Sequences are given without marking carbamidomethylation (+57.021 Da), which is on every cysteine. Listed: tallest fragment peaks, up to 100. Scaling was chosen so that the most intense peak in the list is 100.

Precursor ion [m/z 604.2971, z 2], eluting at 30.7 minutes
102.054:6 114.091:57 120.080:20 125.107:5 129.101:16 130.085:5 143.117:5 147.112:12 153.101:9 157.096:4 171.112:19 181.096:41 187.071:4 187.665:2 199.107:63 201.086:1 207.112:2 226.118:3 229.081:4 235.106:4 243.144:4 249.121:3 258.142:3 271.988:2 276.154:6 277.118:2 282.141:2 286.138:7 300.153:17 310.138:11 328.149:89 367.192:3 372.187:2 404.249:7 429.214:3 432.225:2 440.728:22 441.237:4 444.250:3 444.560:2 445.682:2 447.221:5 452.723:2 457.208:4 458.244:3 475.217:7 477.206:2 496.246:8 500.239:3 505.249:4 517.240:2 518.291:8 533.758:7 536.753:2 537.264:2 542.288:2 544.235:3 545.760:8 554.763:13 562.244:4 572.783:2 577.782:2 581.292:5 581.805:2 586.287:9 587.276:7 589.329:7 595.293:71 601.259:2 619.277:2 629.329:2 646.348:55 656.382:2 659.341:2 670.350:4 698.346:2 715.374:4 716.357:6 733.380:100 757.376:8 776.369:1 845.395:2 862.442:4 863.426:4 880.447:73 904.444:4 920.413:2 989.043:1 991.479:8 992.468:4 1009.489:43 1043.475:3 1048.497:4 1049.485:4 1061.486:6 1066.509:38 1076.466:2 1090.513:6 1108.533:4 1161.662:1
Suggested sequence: (+42.01)-VGEFSGANKEK
Probability correct: 0.99
Not ruled out: none found
PTMs: acetylation on the N-terminus
Calculated mass: 1206.5881 Da
Error: -7.0 ppm
Cleavages seen: 10 of 10
Taxon: Homo sapiens
Observed mass: 1206.580 Da
What each peak is: 733.380: y7, 328.149: b3, 880.447: y8, 595.293: precursor-H2O(2+), 199.107: b2, 114.091: a1, 646.348: y6, 1009.489: y9, 181.096: b2-H2O, 1066.509: y10, 440.728: y8(2+), 120.080: immonium F, 171.112: a2, 300.153: a3, 129.101: y1-H2O, 147.112: y1, 310.138: b3-H2O, 518.291: y4, 991.479: y9-H2O, 496.246: y9-H2O(2+), 475.217: b4, 404.249: y3, 589.329: y5, 533.758: y10(2+), 1061.486: b10, 102.054: immonium E, 276.154: y2, 716.357: y7-NH3, 447.221: a4, 130.085: y1-NH3, 457.208: b4-H2O, 562.244: b5, 505.249: y9(2+), 1048.497: y10-H2O, 1049.485: y10-NH3, 243.144: internal NK, 863.426: y8-NH3, 862.442: y8-H2O, 187.071: internal GE, 235.106: internal FS, 715.374: y7-H2O, 992.468: y9-NH3, 367.192: y7(2+), 544.235: b5-H2O, 249.121: internal EF-CO, 1043.475: b10-H2O, 258.142: y2-H2O, 601.259: b6-H2O, 372.187: internal NKE, 277.118: internal EF, 207.112: internal FS-CO

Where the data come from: Species sampled: Homo sapiens. Proteins were proteolysed with trypsin. The fragmentation method was HCD.